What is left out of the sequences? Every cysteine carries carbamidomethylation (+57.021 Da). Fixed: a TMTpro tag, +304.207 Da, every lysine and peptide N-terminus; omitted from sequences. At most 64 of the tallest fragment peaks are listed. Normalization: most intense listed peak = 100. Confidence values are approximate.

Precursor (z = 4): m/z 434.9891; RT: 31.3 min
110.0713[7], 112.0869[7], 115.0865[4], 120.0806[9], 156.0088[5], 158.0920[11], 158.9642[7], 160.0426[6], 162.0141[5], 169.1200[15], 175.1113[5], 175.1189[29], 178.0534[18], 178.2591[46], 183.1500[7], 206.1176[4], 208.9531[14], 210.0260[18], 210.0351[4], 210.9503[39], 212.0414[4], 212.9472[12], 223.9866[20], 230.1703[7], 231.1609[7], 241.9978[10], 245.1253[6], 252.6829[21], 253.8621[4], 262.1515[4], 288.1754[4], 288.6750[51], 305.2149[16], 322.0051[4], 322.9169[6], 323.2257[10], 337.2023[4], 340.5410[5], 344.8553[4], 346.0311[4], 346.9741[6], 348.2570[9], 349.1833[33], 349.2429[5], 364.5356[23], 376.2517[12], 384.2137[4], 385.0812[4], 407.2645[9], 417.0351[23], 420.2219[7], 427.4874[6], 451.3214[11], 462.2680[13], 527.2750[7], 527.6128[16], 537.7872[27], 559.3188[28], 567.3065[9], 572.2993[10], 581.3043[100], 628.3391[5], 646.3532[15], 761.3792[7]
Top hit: RDPFRDSPLSSR
Estimated probability: 0.99
Runners-up: none in contention
Mods: only the fixed ones | Chemical formula: C68[13C]7H122N22[15N]2O23 | Monoisotopic mass: 1735.9290 Da | Matched intensity: 48% | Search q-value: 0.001 | Protein match: Heat shock protein beta-8 (Hspb8, Q9JK92) | Location: 18-29 | Species: Mus musculus | Neutral mass: 1735.927 Da | Stretches of unproven order: F4-R5
Fragment matches:
  175.1189 y1 +R
  262.1515 y2 +S
  349.1833 y3 +S
  462.2680 y4 +L
  559.3188 y5 +P
  646.3532 y6 +S
  761.3792 y7 +D
  581.3043 y10^2 +PFR
  231.1609 b1^2 +R
  288.6750 b2^2 +D
  337.2023 b3^2 +P
  364.5356 b6^3 +FRD
  158.0920 y1-17
  245.1253 y2-17
  628.3391 y6-18
  572.2993 y10-18^2
  537.7872 b6-17^2
  112.0869 imm(R-17)
  120.0806 imm(F)
  305.2149 tag ion

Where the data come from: Derived from Mus musculus. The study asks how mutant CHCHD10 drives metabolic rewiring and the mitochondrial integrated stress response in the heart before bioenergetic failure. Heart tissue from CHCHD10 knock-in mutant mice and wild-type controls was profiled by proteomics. The sample: material: heart. Proteins were digested with trypsin. The peptide ions were fragmented by HCD; the mass spectrometer was Orbitrap Fusion Lumos.